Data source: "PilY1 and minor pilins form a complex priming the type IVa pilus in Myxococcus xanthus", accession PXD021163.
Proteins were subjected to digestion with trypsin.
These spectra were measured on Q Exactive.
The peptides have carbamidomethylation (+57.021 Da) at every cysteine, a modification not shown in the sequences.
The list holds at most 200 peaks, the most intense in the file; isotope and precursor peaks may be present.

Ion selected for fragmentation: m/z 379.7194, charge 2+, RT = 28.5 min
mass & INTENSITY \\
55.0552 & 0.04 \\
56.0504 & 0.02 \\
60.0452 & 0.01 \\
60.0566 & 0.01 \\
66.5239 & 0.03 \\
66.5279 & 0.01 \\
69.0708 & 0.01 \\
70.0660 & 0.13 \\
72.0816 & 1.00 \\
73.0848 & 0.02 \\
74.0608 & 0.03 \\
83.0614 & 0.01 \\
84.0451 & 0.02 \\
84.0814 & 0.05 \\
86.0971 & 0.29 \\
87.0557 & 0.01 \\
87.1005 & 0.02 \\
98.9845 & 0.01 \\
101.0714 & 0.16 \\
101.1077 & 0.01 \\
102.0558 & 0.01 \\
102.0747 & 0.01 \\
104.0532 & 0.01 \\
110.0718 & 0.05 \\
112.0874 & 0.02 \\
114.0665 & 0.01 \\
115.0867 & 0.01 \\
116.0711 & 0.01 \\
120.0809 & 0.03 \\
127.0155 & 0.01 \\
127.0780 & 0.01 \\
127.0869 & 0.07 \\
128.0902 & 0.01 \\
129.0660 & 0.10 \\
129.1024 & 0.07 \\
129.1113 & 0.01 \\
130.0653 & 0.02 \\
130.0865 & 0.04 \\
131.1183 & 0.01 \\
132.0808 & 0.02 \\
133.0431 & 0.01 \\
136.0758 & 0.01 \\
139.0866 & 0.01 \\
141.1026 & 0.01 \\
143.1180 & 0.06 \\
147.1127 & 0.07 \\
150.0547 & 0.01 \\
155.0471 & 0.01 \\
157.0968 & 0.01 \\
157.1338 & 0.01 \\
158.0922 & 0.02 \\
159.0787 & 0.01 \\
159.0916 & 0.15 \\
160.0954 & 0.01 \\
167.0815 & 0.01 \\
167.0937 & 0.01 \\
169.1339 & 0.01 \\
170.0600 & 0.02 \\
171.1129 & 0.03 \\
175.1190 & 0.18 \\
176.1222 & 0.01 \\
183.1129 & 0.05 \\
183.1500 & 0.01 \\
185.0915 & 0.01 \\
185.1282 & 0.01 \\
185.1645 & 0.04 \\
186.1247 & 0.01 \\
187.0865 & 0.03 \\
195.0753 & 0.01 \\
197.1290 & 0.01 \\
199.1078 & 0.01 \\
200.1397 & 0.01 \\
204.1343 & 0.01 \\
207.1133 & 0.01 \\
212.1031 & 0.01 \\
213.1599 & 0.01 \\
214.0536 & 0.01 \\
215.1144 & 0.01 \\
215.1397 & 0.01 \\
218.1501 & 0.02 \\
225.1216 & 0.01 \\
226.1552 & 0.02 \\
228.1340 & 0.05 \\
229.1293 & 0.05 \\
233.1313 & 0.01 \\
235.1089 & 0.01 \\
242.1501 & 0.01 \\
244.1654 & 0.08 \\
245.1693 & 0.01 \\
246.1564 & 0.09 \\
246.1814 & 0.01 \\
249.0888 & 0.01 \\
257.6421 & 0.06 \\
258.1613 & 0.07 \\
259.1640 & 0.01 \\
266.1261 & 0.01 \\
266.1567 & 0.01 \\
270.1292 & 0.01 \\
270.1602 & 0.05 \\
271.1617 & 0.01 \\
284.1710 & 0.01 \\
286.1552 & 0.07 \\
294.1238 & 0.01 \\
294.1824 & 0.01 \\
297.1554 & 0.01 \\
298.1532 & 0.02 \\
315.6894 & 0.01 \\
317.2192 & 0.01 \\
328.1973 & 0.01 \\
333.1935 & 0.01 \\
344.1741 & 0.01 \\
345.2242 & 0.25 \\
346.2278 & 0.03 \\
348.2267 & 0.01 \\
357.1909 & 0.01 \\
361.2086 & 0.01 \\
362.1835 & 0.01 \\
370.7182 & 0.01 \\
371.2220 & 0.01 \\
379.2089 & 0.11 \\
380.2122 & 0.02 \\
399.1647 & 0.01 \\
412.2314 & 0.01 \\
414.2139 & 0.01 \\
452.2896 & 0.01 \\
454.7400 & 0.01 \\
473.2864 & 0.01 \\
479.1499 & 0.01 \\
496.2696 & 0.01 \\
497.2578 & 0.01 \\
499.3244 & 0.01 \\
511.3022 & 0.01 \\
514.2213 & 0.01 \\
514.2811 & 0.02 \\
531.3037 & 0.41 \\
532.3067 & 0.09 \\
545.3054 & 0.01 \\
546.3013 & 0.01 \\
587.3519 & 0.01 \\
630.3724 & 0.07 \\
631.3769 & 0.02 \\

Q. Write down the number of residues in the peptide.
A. It has 7 residues.

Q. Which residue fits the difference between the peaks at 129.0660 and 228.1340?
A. The match is valine (V): gap 99.0680, residue mass 99.0684.

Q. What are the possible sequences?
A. GAVWVAR
Chance of being right: 99%
Lower-ranked matches: none in contention

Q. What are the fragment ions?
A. y1 (175.1190), y2 (246.1564), y3 (345.2242), y4 (531.3037), y4++ (266.1567), y5 (630.3724), y5++ (315.6894), b2 (129.0660), b3 (228.1340), b4 (414.2139), y1-NH3 (158.0922), y2-NH3 (229.1293), y3-NH3 (328.1973), y4-NH3 (514.2811), y4-NH3++ (257.6421), a2 (101.0714), a3 (200.1397), precursor-H2O++ (370.7182), internal AV-CO (143.1180), internal AV (171.1129), internal VW-CO (258.1613), internal VW (286.1552), internal AVW (357.1909), imm. V (72.0816), imm. R-NH3 (112.0874), imm. W (159.0916), imm. V isotope (73.0848), a2 isotope (102.0747), imm. W isotope (160.0954), y1 isotope (176.1222), internal VW-CO isotope (259.1640), y3 isotope (346.2278), precursor-H2O++ isotope (371.2220), y4 isotope (532.3067), y5 isotope (631.3769)

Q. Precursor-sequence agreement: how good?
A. The error is +1.0 ppm relative to the theoretical m/z of 379.7190.

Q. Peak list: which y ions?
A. y1, y2, y3, y4 and y5.

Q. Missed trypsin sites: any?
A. Zero missed sites.